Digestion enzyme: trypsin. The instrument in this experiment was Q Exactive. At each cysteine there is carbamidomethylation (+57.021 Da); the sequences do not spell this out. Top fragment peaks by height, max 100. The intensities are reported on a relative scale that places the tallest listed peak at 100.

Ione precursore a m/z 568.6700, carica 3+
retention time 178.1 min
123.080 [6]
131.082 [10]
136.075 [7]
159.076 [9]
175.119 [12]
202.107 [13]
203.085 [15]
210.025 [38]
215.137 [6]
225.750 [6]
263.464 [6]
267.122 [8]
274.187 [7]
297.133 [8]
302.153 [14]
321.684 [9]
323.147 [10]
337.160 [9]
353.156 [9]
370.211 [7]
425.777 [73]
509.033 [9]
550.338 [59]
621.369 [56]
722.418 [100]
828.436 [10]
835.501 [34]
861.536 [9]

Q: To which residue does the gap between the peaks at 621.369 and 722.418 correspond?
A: The gap comes to 101.049. The residue that fits is threonine (T), residue mass 101.048.

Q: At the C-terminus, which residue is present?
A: Arginine, i.e. R.

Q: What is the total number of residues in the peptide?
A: The peptide has 17 residues.

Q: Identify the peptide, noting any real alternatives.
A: MAVLGLGGGLLTAYLVR
Confidence: 0.99
Not ruled out: n/a

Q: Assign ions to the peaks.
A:
  136.075 imm Y
  175.119 y1
  203.085 b2
  215.137 int LT
  274.187 y2
  302.153 b3
  550.338 y4
  621.369 y5
  722.418 y6
  835.501 y7

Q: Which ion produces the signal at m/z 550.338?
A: Assignment for m/z 550.338: y4, i.e. the last 4 residues (YLVR), charge 1+.

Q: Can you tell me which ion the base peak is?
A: m/z: 722.418 | Ion: y6 | Description: the last 6 residues (TAYLVR), charge 1+

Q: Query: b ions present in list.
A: b2 and b3.

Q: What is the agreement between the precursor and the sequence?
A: Error +4.6 ppm vs. calculated m/z 568.6674.